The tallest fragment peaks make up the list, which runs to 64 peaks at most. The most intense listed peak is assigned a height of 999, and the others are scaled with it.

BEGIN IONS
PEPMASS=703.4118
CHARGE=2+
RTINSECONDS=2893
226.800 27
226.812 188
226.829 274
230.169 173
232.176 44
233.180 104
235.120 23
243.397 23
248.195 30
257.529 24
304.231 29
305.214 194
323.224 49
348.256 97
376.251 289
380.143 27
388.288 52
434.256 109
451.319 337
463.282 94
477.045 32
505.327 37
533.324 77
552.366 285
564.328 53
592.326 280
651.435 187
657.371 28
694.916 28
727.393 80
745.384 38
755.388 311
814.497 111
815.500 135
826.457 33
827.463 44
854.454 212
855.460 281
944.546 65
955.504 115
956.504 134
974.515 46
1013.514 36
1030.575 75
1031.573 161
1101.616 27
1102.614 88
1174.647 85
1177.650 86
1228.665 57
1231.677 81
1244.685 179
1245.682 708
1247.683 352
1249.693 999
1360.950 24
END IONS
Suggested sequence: [TMTpro]-ASEYVTK[TMTpro]
Reliability: 99%
Chemical formula: C51[13C]14H106N10[15N]4O19 | Matched intensity: 38% | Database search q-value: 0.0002 | Protein: 3-deoxy-7-phosphoheptalonate synthase/chorismate mutase (aroAG, Q6MHQ5) | Observed mass: 1404.809 Da
Ion assignments: intact tag at 305.214, a1+ at 348.256, b1+ at 376.251, internal-SEY at 380.143, y1+ at 451.319, b2+ at 463.282, y2+ at 552.366, a3+ at 564.328, b3+ at 592.326, y3+ at 651.435, a4+ at 727.393, b4+ at 755.388, y4+ at 814.497, a5+ at 826.457, b5+ at 854.454, b6+ at 955.504, b6+ isotope at 956.504, y6+ at 1030.575

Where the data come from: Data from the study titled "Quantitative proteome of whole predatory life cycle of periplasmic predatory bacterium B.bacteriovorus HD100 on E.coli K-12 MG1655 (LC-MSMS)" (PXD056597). In terms of species, the sample is from Bdellovibrio bacteriovorus HD100. The sample: strain: HD100 and K-12 MG1655; material: cell pellet; genotype: wild type; medium: Ca/HEPES buffer. The sample was digested using trypsin. The spectra were recorded on Orbitrap Fusion Lumos.